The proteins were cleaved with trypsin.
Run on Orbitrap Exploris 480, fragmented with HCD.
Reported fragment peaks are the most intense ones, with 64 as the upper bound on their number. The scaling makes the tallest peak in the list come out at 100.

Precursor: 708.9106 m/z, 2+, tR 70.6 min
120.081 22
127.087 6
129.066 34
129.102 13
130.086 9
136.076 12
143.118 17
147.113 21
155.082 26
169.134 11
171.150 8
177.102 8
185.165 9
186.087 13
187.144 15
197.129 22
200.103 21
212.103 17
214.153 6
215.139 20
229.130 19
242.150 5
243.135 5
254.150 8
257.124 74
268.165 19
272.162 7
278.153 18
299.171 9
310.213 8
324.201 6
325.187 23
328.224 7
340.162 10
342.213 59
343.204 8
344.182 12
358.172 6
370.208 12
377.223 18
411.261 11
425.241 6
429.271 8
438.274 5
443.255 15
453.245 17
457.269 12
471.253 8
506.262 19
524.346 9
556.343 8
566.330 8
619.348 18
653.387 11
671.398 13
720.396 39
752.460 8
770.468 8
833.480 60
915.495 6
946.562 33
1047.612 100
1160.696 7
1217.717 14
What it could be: {"GAAGITILTLEVMK": "99%"}
Molecular formula: C63H113N15O19S | Calculated monoisotopic mass: 1415.8058 Da | Matched intensity: 70% | Bond coverage: 12 of 13 | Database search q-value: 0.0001 | Measured neutral mass: 1415.807 Da
Ions assigned:
  147.113 y1
  278.153 y2
  377.223 y3
  506.262 y4
  619.348 y5
  720.396 y6
  833.480 y7
  946.562 y8
  1047.612 y9
  1160.696 y10
  1217.717 y11
  129.066 b2
  200.103 b3
  257.124 b4
  370.208 b5
  471.253 b6
  129.102 y1-18
  130.086 y1-17
  671.398 y13-18(2+)
  453.245 b6-18
  566.330 b7-18
  229.130 a4
  342.213 a5
  187.144 int IT-28
  197.129 int IT-18
  215.139 int IT
  242.150 int AGI
  243.135 int LE
  254.150 int GIT-18
  272.162 int GIT
  310.213 int ITI-18
  328.224 int ITI
  344.182 int TLE
  429.271 int TILT
  457.269 int LTLE